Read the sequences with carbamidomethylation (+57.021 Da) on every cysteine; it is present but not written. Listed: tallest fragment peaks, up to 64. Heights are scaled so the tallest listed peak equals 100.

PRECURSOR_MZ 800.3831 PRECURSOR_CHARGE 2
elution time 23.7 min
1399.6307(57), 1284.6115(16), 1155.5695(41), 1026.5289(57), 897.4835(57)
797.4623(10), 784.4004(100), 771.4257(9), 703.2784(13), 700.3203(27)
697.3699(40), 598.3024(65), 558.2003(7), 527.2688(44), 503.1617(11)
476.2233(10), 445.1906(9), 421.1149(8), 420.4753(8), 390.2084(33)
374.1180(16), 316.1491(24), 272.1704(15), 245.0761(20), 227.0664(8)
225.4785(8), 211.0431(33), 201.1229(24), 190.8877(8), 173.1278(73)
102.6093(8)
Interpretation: unknown
Observed mass: 1598.752 Da

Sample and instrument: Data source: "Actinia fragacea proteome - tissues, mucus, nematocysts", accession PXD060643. The biological material was derived from Actinia fragacea. Conditions of this sample: extract: SDT buffer protein extract, trypsin digest. The sample was digested using trypsin. Instrument used: Q Exactive HF.